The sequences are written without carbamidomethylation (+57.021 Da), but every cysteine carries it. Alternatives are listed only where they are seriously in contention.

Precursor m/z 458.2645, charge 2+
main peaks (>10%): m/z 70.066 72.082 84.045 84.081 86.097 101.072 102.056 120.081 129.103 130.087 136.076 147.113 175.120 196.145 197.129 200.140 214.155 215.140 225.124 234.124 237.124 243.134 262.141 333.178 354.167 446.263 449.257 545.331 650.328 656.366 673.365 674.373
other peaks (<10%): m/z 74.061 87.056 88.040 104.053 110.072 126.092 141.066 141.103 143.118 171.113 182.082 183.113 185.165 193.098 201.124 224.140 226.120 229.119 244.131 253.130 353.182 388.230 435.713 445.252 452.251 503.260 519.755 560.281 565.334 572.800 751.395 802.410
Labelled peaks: 72.08 -> imm(V), 84.05 -> imm(E-H2O), 84.08 -> imm(K-NH3), 86.10 -> imm(L/I), 88.04 -> imm(D), 101.07 -> a1+, 102.06 -> imm(E), 129.10 -> y1-H2O+, 130.09 -> y1-NH3+, 147.11 -> y1+, 201.12 -> EV-CO internal, 214.16 -> a2+, 215.14 -> LE-CO internal, 224.14 -> b2-H2O+, 225.12 -> b2-NH3+, 229.12 -> EV internal, 243.13 -> LE internal, 244.13 -> y2-H2O+, 262.14 -> y2+, 333.18 -> y3+, 353.18 -> b3-H2O+, 354.17 -> b3-NH3+, 446.26 -> y4+, 449.26 -> precursor-H2O++, 452.25 -> b4-H2O+, 545.33 -> y5+, 565.33 -> b5-H2O+, 656.37 -> y6-H2O+, 674.37 -> y6+, 751.40 -> b7-H2O+
Rank 1: QLEVLADK, probability 99%
Modifications: none | Elemental formula: C40H70N10O14 | Monoisotopic mass: 914.5073 Da | Intensity explained: 61% | Bonds covered: 6 of 7 | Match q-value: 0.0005 | Source protein: Vitellogenin (NEMVEDRAFT_v1g205229, A7S177) | Position in protein: 148-155 | Species: Nematostella vectensis | Neutral mass: 914.514 Da | Cleavage: one end was not made by the enzyme

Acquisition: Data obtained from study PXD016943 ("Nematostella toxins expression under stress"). Organism(s): Nematostella vectensis. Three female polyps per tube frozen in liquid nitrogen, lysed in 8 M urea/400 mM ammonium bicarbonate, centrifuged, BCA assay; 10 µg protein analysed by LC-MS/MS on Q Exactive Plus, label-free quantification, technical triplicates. The sample: material: whole polyps (3 females pooled); strain: North Carolina population; treatment: control (20 °C, normal conditions). Peptides were produced with trypsin as the protease. Fragment ions were generated by HCD.